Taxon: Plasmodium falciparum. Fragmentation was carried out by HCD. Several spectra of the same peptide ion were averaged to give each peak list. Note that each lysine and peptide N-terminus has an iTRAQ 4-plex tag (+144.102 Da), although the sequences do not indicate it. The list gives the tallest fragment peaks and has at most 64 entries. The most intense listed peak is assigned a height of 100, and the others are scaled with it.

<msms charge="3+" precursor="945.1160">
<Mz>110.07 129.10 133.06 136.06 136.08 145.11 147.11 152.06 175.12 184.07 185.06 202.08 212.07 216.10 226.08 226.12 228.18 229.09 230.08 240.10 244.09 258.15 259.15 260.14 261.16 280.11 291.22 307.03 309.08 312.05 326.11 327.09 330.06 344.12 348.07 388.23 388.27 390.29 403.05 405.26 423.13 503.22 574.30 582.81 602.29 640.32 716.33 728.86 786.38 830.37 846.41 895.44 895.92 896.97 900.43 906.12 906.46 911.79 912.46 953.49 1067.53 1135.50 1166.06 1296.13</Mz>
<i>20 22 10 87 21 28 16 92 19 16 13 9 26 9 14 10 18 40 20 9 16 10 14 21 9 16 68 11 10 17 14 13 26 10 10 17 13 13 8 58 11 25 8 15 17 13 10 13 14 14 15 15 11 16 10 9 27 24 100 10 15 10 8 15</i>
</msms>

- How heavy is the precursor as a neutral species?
  2832.326 Da, where the mass equals 3 times (m/z − 1.00728).

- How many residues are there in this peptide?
  19 amino acid residues.

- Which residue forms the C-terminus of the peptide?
  K, lysine.

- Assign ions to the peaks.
  291.22 y1 +K, 405.26 y2 +N, 582.81 y7 2+, 640.32 y8 2+ +D, 1166.06 y16 2+, 260.14 b1 +D, 503.22 b3 +EN, 602.29 b4 +V, 716.33 b5 +N, 830.37 b6 +N, 388.23 y2-NH3, 574.30 y7-NH3 2+, 896.97 y12-H3PO4 2+, 953.49 y13-H3PO4 2+, 1067.53 y15-H3PO4 2+, 728.86 b11-H3PO4 2+, 786.38 b12-H3PO4 2+, 912.46 precursor-H3PO4 3+, 145.11 cleaved tag

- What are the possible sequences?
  {"DENVNNIGKS[Phospho]DDNEEKDNK": "confident"}

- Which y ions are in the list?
  y1, y2, y7, y8 and y16.

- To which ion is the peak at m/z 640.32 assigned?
  The ion observed at m/z 640.32 is y8 2+. It represents the last 8 residues (DNEEKDNK), charge 2+.

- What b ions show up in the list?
  b1, b3, b4, b5 and b6.